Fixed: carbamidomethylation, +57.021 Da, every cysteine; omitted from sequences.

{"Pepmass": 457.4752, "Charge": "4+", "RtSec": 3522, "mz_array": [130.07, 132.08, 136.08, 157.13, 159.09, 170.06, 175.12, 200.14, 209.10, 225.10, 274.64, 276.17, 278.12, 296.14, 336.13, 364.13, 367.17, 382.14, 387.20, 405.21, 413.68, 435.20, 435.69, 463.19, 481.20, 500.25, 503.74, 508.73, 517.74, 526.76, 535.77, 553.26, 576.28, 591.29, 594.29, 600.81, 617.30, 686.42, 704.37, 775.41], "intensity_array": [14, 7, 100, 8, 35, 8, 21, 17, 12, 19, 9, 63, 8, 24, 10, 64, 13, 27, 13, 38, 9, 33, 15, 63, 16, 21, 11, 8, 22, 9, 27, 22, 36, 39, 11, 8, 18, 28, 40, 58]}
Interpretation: EDHVLYASHALWETR (confidence 0.99)
PTMs: none | Chemical formula: C82H119N23O25 | Monoisotopic mass: 1825.8747 Da | Precursor mass error: -1.7 ppm | Explained intensity: 80% | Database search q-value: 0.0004 | From protein: Antibiotic biosynthesis monooxygenase (EHO51_17270, A0A3G8MAU1) | Location: 47-61 | Stretches of unproven order: E1-H3, S8-H9
Peak annotations:
175.12	y1
276.17	y2
405.21	y3
591.29	y4
704.37	y5
775.41	y6
500.25	y8^2
535.77	y9^2
617.30	y10^2
382.14	b3
481.20	b4
594.29	b5
387.20	y3-H2O
364.13	b3-H2O
463.19	b4-H2O
576.28	b5-H2O
517.74	b9-H2O^2
553.26	b10-H2O^2
209.10	internal HA
225.10	internal SH
278.12	internal ASH-H2O
296.14	internal ASH
367.17	internal ASHA
136.08	immonium Y
159.09	immonium W

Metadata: The biological material was derived from Methylocystis hydrogenophila. Sample conditions: strain: SC2; material: cells. For digestion, trypsin was used. Measured on Q Exactive.